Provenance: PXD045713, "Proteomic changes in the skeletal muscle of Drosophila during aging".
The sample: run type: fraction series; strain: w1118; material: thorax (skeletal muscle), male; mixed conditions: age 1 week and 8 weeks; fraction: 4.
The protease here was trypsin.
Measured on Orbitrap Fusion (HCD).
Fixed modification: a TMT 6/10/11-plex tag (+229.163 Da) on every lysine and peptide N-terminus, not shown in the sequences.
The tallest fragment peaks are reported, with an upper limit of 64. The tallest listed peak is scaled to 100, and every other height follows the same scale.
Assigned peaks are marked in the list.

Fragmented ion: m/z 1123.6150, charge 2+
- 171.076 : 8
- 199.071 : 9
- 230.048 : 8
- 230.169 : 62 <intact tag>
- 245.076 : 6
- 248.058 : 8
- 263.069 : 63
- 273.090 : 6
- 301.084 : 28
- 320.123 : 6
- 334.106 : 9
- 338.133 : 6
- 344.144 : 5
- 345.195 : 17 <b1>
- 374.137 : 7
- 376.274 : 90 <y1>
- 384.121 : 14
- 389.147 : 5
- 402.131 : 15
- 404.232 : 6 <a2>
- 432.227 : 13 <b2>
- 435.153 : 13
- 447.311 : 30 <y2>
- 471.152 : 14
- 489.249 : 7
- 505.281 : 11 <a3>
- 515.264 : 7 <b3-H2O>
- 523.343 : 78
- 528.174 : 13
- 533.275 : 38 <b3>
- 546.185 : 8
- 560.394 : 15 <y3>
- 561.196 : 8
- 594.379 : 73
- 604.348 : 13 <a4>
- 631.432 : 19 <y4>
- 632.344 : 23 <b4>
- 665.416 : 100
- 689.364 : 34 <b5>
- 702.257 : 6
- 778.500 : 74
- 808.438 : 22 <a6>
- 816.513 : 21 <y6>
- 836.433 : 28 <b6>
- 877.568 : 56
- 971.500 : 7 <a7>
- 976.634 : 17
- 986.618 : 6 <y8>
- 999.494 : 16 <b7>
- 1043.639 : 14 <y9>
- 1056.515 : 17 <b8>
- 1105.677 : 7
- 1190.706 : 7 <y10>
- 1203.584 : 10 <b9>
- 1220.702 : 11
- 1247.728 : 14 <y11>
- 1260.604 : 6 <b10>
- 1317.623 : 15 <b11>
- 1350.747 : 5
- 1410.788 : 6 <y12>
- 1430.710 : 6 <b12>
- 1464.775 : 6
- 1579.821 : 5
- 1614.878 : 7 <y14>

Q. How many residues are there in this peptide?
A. A total of 18 residues.

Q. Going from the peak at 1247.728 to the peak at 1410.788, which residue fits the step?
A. Difference 163.060, in line with tyrosine (Y) (residue mass 163.063).

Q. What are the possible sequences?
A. DSTVGFYGFGGIGQAIAK (0.99)

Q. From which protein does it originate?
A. Glyoxylate reductase/hydroxypyruvate reductase (CG9331-RA, C6TP73), residues 196 to 213 (shared; other genes: 1).